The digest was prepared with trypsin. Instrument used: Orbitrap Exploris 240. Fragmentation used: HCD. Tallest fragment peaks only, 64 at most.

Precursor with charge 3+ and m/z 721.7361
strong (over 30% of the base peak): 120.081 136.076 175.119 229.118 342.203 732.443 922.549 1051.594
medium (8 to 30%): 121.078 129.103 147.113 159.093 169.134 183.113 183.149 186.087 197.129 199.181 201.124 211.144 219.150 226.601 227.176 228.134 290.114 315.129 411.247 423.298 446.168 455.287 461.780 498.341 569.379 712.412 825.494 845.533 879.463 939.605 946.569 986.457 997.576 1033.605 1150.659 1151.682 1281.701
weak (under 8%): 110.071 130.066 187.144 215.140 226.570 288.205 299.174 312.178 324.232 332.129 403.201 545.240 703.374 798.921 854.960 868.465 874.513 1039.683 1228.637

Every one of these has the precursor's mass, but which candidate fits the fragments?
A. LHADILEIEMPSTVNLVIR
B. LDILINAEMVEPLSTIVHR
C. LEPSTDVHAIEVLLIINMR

Answer B: LDILINAEMVEPLSTIVHR. Matched ions (b and y): 2 for A, 14 for B and 1 for C.

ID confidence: 99%
Matched peaks:
110.071	Imm-H
175.119	y1
201.124	a2
229.118	b2
299.174	INA internal
312.178	y2
315.129	NAE internal
332.129	AEM internal
342.203	b3
411.247	y3
446.168	NAEM internal
455.287	b4
461.780	y8^2+
712.412	y6
825.494	y7
854.960	y15^2+
922.549	y8
1051.594	y9
1150.659	y10
1281.701	y11